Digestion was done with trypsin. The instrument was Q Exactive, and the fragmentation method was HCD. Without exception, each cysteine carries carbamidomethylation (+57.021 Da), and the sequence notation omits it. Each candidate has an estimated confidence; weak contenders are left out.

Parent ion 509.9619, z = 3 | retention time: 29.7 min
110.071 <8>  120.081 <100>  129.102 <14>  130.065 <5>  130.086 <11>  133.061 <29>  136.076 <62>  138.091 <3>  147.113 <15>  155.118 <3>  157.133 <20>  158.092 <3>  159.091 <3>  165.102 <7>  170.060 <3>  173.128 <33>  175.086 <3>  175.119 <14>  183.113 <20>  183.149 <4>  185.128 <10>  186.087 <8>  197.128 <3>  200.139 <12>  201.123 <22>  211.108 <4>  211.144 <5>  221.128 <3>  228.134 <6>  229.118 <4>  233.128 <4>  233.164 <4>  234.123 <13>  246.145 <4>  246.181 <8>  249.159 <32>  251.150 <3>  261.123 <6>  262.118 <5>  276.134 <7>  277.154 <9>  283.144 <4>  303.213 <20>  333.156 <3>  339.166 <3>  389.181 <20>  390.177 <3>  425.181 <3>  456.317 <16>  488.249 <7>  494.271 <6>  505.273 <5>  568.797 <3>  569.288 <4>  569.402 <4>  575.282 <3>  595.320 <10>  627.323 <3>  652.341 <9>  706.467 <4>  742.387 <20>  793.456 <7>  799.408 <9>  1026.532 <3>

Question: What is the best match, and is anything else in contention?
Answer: LANFYNVHLPIVK (near certain, 99%)

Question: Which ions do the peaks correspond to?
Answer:
* 110.071 = imm. H
* 120.081 = imm. F
* 129.102 = y1-H2O
* 130.086 = y1-NH3
* 136.076 = imm. Y
* 147.113 = y1
* 157.133 = a2
* 185.128 = b2
* 246.181 = y2
* 333.156 = internal ANF
* 425.181 = internal NFY
* 456.317 = y4
* 569.402 = y5
* 706.467 = y6
Likely also present: EVFQNLFFSDKR (3+, m/z 510.60): y1 175.119, b2 229.118, y2 303.213, y4 505.273, y5 652.341, y6 799.408, y8 1026.532